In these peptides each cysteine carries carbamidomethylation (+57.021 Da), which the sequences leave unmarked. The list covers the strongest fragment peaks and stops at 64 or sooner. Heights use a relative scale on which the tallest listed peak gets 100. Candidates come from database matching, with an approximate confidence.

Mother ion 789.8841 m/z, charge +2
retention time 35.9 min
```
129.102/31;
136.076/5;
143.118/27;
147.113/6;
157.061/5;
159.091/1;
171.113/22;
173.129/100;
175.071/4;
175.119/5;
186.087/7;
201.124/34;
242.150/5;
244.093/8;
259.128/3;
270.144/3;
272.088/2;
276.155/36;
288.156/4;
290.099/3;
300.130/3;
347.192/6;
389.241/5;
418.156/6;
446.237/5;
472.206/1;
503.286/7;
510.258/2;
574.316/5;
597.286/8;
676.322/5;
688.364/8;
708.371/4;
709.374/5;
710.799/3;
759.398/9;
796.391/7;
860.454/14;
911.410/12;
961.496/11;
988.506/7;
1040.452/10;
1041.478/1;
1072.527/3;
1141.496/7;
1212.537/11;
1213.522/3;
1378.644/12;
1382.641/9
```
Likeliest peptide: SISSDQTTANANIKE
P(correct): 0.99
Modifications: none
Molecular formula: C63H107N19O28
Monoisotopic mass: 1577.7533 Da
Mass error: +0.2 ppm
Termini: one end was not made by the enzyme
Order not fixed by the main ion series: S1-I2, S4-Q6, K14-E15
Fragment assignments: a2 at 173.129, y2 at 276.155, b2 at 201.124, y8 at 860.454, y13 at 1378.644, y9 at 961.496, y7 at 759.398, y6 at 688.364, internal-DQ at 244.093, y4 at 503.286, internal-AN at 186.087, internal-SSDQ at 418.156, y3 at 389.241, y5 at 574.316, internal-SS-H2O at 157.061, b3 at 288.156, internal-SS at 175.071, b3-H2O at 270.144, y10-NH3 at 1072.527, internal-SSD at 290.099, internal-NAN at 300.130, y2-NH3 at 259.128, internal-SSD-H2O at 272.088, b5-H2O at 472.206

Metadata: Organism of origin: Arabidopsis thaliana. Proteins were digested with trypsin. Source instrument: Q Exactive.